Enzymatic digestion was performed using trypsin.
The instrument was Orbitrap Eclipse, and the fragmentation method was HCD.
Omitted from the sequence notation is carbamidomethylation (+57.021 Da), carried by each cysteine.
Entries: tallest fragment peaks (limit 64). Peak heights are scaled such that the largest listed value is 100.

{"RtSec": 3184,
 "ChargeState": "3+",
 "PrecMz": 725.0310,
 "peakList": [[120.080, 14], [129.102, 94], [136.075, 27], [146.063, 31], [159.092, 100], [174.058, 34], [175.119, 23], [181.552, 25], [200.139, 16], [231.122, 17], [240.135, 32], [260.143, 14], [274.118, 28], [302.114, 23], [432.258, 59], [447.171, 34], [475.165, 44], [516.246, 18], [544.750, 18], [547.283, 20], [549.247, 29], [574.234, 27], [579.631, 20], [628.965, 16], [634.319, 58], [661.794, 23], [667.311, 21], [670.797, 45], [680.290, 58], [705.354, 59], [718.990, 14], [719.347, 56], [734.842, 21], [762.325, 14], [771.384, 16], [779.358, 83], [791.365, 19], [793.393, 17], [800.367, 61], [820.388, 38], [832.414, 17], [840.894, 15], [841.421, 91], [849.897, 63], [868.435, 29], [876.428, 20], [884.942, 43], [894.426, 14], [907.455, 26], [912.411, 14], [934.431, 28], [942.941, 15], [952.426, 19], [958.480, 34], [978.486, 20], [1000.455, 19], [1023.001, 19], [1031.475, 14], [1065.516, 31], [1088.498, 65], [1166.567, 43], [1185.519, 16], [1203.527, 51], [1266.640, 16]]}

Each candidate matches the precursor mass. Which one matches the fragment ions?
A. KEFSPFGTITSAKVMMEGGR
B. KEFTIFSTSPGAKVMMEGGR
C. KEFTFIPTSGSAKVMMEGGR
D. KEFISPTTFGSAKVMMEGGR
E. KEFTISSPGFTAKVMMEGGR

Answer: A
b and y ions with a match: 15 for A, 10 for B, 11 for C, 11 for D and 11 for E.

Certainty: very high
Matched peaks: 841.421 -> y16++ | 779.358 -> y7+ | 680.290 -> y6+ | 719.347 -> precursor-NH3+++ | 1166.567 -> y11+ | 884.942 -> y17++ | 958.480 -> y18++ | 240.135 -> b2-H2O+ | 1065.516 -> y10+ | 549.247 -> y5+ | 907.455 -> y8+ | 175.119 -> y1+ | 978.486 -> y9+ | 876.428 -> b8-H2O+ | 1023.001 -> y19++ | 832.414 -> y16-H2O++ | 793.393 -> b7+ | 1266.640 -> b12+ | 894.426 -> b8+ | 120.080 -> immonium F | 762.325 -> y7-NH3+